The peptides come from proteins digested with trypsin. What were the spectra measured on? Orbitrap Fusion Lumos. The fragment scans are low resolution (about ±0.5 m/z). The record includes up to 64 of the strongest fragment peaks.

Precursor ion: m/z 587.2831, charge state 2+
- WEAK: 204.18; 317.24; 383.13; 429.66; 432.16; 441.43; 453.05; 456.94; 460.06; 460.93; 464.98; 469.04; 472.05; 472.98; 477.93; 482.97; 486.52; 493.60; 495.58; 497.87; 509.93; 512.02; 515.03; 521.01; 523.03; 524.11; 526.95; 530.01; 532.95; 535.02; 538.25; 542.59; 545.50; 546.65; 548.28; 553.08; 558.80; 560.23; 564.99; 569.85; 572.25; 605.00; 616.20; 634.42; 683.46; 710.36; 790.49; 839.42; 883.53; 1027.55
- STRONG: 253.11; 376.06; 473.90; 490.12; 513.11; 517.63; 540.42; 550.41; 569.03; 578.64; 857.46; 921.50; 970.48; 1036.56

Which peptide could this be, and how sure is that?
* HDMGVSTEIGK (99%)

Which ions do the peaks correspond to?
204.18 -> y2, 317.24 -> y3, 634.42 -> y6, 790.49 -> y8, 921.50 -> y9, 1036.56 -> y10, 253.11 -> b2, 540.42 -> b5, 857.46 -> b8, 970.48 -> b9, 1027.55 -> b10, 710.36 -> b7-H2O, 839.42 -> b8-H2O, 578.64 -> p-H2O(2+)

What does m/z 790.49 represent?
Peak m/z 790.49 -> y8: the last 8 residues (GVSTEIGK), charge 1+.

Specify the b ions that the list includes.
b2, b5, b8, b9 and b10.

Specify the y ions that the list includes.
y2, y3, y6, y8, y9 and y10.